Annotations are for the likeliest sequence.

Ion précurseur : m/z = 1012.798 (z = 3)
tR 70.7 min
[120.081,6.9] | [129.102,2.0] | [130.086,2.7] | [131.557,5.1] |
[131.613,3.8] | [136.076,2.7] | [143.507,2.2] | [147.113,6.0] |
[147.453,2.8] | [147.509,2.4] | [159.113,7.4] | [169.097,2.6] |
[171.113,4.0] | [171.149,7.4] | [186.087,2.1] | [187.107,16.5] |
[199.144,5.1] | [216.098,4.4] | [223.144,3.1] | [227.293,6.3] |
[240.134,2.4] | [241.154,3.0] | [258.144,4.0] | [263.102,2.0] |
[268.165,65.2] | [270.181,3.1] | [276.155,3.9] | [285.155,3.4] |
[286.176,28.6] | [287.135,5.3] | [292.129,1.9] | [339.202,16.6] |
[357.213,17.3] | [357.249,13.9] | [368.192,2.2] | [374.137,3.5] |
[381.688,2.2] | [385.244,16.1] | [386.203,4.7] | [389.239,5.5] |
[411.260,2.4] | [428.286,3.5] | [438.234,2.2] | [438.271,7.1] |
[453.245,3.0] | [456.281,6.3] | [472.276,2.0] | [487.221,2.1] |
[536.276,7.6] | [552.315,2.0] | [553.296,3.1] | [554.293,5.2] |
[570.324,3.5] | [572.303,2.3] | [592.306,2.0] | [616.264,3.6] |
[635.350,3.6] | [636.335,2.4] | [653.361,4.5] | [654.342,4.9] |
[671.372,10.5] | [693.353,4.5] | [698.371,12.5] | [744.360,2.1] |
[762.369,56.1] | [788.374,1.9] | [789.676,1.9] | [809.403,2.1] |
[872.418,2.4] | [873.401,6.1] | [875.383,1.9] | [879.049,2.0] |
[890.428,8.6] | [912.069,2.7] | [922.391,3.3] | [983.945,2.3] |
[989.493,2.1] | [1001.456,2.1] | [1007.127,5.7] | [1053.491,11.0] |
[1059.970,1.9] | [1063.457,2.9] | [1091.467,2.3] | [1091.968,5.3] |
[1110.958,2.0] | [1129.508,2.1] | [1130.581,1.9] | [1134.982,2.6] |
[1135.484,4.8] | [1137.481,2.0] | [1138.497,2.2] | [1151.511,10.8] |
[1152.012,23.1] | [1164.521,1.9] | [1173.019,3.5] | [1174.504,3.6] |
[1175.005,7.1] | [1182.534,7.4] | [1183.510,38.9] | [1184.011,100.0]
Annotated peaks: y1 +K = 147.113, y2 +E = 276.155, y3 +L = 389.239, y4 +M(ox) = 536.276, y6 +PE = 762.369, y6^2+ = 381.688, y7 +Q = 890.428, y8 +Y = 1053.491, y9 +E = 1182.534, y18^2+ = 1091.467, y19^2+ +S = 1134.982, y20^2+ +P = 1183.510, b2 +VS = 187.107, b3 +V = 286.176, b4 +V = 385.244, b5 +A = 456.281, b6 +N = 570.324, b7 +T = 671.372, y1-H2O = 129.102, y1-NH3 = 130.086, y2-H2O = 258.144, y4-CH4SO = 472.276, y6-CH4SO = 698.371, y6-H2O = 744.360, y7-H2O = 872.418, y7-NH3 = 873.401, y8-CH4SO = 989.493, y9-H2O = 1164.521, y20-CH4SO^2+ = 1151.511, y20-H2O^2+ = 1174.504, y20-NH3^2+ = 1175.005, b2-H2O = 169.097, b3-H2O = 268.165, b5-H2O = 438.271, b6-H2O = 552.315, b6-NH3 = 553.296, b7-H2O = 653.361, b7-NH3 = 654.342, a2 = 159.113, a4 = 357.249, a5 = 428.286, parent-NH3^3+ = 1007.127, int VA = 171.113, int VV-CO = 171.149, int AN = 186.087, int VV = 199.144, int NT = 216.098, int FD = 263.102, int VVA = 270.181, int VAN = 285.155, int ANT = 287.135, int YQ = 292.129, int SVVA = 357.213, int PEM(ox) = 374.137, int VANT = 386.203, int PSGPV = 438.234, int PEM(ox)L = 487.221, int PEM(ox)LE = 616.264, imm F = 120.081, imm Y = 136.076, y18^2+ 13C = 1091.968, y19^2+ 13C = 1135.484, y20-CH4SO^2+ 13C = 1152.012, y20^2+ 13C = 1184.011
Hits:
  VSVVANTPSGPVEAFDFDEYQPEM(ox)LEK with a sodium ion in place of a proton (+21.982 Da); the site is not settled, high
From protein: Collagen alpha-3(VI) chain (COL6A3, P12111); Organism: Homo sapiens; Precursor neutral mass: 3035.372 Da

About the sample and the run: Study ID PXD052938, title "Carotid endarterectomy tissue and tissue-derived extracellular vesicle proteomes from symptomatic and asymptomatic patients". This sample is of Homo sapiens origin. The digest was prepared with trypsin. Which instrument and fragmentation? Orbitrap Exploris 480 and HCD.